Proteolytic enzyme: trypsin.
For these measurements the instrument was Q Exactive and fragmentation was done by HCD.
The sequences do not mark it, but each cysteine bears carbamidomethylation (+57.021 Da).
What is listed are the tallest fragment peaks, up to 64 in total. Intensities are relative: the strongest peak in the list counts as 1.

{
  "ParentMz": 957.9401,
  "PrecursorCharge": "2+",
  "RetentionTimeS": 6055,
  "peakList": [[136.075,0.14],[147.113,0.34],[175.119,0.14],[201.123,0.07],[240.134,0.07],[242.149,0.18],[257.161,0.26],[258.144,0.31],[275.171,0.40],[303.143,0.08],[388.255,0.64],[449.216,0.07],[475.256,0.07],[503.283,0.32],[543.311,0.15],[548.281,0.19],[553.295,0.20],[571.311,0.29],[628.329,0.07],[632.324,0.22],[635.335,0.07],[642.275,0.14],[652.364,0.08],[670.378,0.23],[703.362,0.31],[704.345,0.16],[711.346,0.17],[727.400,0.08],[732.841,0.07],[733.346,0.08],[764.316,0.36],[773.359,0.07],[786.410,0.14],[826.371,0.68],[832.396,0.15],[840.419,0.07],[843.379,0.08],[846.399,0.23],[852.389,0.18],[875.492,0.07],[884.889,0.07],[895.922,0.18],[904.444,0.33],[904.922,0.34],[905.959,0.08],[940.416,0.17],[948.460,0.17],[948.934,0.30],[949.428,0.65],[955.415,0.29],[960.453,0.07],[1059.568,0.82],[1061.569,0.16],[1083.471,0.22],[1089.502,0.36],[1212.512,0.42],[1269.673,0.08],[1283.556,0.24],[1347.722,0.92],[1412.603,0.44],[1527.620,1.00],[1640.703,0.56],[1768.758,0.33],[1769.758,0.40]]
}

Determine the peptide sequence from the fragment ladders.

For precursor m/z 957.9401 and charge 2+: neutral mass 1913.866 Da.

y ions: C-terminus first, starting mass water plus a proton (19.018):
y1 147.113: +128.095 = K
y2 275.171: +128.058 = Q
y3 388.255: +113.084 = L/I
y4 503.283: +115.028 = D
y5 632.324: +129.041 = E
y6 703.362: +71.038 = A
y7 832.396: +129.034 = E
y8 960.453: +128.057 = Q
y9 1089.502: +129.049 = E
Gap between the last y ion and the whole peptide (MH+): 825.37 = an unresolved gap

b series | from N-terminus | start H+ (1.007):
b(n) 449.216: +448.209 = an unresolved gap
b(n) 548.281: +99.065 = V
b(n) 711.346: +163.065 = Y
b(n) 826.371: +115.025 = D
b(n) 955.415: +129.044 = E
b(n) 1083.471: +128.056 = Q
b(n) 1212.512: +129.041 = E
b(n) 1283.556: +71.044 = A
b(n) 1412.603: +129.047 = E
b(n) 1527.620: +115.017 = D
b(n) 1640.703: +113.083 = L/I
b(n) 1768.758: +128.055 = Q
From the end of the b ladder to the whole peptide (MH+, less water): 128.10 = K

Result: {448.209}VYDEQEAEDLQK, incomplete where a mass is shown. Read L as L or I.

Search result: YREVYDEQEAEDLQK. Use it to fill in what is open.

The gap of 448.209 is YRE, calculated 448.207.
Calculated mass 1913.864 Da; observed 1913.866 Da.

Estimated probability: 0.99
Interpreted peaks:
147.113,y1
275.171,y2
388.255,y3
503.283,y4
632.324,y5
703.362,y6
832.396,y7
960.453,y8
1089.502,y9
449.216,b3
548.281,b4
711.346,b5
826.371,b6
955.415,b7
1083.471,b8
1212.512,b9
1283.556,b10
642.275,b10²⁺
1412.603,b11
1527.620,b12
764.316,b12²⁺
1640.703,b13
1768.758,b14
884.889,b14²⁺
257.161,y2-H2O
258.144,y2-NH3
303.143,b2-NH3
948.934,parent-H2O²⁺
949.428,parent-NH3²⁺
242.149,internal LQ
136.075,Imm-Y
1769.758,b14 13C